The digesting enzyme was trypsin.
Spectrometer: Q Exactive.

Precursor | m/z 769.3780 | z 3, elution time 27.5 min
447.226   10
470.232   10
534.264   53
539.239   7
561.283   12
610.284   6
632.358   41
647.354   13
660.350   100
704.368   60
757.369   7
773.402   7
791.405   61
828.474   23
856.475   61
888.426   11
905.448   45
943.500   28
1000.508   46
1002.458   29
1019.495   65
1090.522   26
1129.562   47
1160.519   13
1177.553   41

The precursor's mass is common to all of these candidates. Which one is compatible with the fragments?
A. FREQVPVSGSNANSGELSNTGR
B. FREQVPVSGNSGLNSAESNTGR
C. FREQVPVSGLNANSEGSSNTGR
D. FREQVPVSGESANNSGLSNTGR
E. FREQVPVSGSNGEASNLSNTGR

D fits best.

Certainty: 99%
Annotated peaks: 447.226 y(4), 534.264 y(5), 647.354 y(6), 704.368 y(7), 791.405 y(8), 905.448 y(9), 1019.495 y(10), 1090.522 y(11), 1177.553 y(12), 561.283 b(4), 660.350 b(5), 856.475 b(7), 943.500 b(8), 1000.508 b(9), 1129.562 b(10), 773.402 y(8)-H2O, 888.426 y(9)-NH3, 1002.458 y(10)-NH3, 1160.519 y(12)-NH3, 828.474 a(7)